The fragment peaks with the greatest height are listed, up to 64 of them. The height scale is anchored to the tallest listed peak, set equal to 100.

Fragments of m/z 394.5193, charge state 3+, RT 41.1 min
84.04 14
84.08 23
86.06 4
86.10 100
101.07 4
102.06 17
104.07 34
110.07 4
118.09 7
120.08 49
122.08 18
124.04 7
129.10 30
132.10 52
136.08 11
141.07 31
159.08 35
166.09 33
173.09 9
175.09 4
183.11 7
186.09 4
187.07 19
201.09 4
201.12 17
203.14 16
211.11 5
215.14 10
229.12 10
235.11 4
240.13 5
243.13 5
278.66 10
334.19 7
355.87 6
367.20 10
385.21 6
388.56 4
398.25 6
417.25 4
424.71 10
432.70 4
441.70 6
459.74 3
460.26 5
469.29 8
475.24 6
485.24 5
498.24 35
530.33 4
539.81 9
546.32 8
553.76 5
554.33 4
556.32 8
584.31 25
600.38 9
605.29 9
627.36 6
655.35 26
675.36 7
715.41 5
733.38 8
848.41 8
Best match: GEFDKDRDSI [0.99]
PTMs: none; Molecular formula: C49H76N14O20; Calculated mass: 1180.5360 Da; Protein match: Ubiquitin carboxyl-terminal hydrolase 33 (USP33, Q8TEY7); Species: Homo sapiens; Observed mass: 1180.536 Da; Order not shown by the fragments: G1-E2, D6-S9
Assignments:
84.04 14 E-18 immonium
84.08 23 K-17 immonium
86.06 4 unknown
86.10 100 L/I immonium
101.07 4 unknown
102.06 17 E immonium
104.07 34 unknown
110.07 4 unknown
118.09 7 unknown
120.08 49 F immonium
122.08 18 unknown
124.04 7 unknown
129.10 30 unknown
132.10 52 y1
136.08 11 unknown
141.07 31 unknown
159.08 35 a2
166.09 33 unknown
173.09 9 unknown
175.09 4 unknown
183.11 7 unknown
186.09 4 unknown
187.07 19 b2
201.09 4 unknown
201.12 17 y2-18
203.14 16 unknown
211.11 5 unknown
215.14 10 unknown
229.12 10 unknown
235.11 4 unknown
240.13 5 unknown
243.13 5 unknown
278.66 10 unknown
334.19 7 unknown
355.87 6 unknown
367.20 10 y6(2+)
385.21 6 unknown
388.56 4 unknown
398.25 6 unknown
417.25 4 unknown
424.71 10 y7(2+)
432.70 4 unknown
441.70 6 unknown
459.74 3 unknown
460.26 5 unknown
469.29 8 unknown
475.24 6 unknown
485.24 5 unknown
498.24 35 y8(2+)
530.33 4 unknown
539.81 9 unknown
546.32 8 unknown
553.76 5 y9-18(2+)
554.33 4 unknown
556.32 8 unknown
584.31 25 unknown
600.38 9 unknown
605.29 9 y5
627.36 6 unknown
655.35 26 unknown
675.36 7 unknown
715.41 5 unknown
733.38 8 y6
848.41 8 y7

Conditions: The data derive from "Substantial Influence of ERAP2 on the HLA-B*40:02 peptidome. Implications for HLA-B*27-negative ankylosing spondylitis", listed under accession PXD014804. Sample species: Homo sapiens. Sample details: strain: HMy2.C1R transfected with HLA-B*40:02; material: B lymphoblastoid cells; extract: HLA class I-bound peptides (W6/32 immunoaffinity, acid elution). There was no protease digestion in this experiment. The instrument in this experiment was Q Exactive; ions were fragmented by HCD.